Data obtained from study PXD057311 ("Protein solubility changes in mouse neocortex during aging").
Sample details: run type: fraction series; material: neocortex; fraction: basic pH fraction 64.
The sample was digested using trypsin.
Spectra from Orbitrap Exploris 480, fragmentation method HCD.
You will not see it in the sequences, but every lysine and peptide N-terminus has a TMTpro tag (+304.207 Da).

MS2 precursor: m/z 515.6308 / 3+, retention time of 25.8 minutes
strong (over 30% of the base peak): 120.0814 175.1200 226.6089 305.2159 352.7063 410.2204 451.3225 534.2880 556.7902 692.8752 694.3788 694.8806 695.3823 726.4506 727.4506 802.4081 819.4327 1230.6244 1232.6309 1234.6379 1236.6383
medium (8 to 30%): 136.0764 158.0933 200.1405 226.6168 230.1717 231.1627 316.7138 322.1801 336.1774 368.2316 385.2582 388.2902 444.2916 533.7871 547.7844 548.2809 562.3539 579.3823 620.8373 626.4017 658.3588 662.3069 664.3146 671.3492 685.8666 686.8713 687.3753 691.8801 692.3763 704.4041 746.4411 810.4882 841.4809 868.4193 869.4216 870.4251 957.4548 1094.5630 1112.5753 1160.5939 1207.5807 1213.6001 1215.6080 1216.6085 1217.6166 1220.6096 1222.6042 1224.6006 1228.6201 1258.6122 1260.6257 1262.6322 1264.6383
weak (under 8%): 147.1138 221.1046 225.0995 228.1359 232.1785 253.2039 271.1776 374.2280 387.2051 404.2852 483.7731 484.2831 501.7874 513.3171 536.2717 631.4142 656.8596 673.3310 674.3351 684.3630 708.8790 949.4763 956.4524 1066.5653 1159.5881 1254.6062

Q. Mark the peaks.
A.
120.0814 → F immonium
231.1627 → b1++
305.2159 → cleaved tag
352.7063 → b3++
410.2204 → b4++
451.3225 → y1
547.7844 → b6++
548.2809 → b6++ isotope
562.3539 → y2-NH3
579.3823 → y2
687.3753 → b3-NH3
704.4041 → b3
726.4506 → y3
802.4081 → b4-NH3
819.4327 → b4
841.4809 → y4
949.4763 → b5-NH3
1066.5653 → a6
1094.5630 → b6

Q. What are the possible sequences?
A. RQDDFQK
Probability: 98%

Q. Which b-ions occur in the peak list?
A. b1, b3, b4 and b6.

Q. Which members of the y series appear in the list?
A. y1, y2, y3 and y4.

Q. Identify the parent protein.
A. Testis-expressed protein 10 (Tex10, Q3URQ0), residues 7 to 13.

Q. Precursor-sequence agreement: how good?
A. The error is +6.6 ppm relative to the theoretical m/z of 515.6274.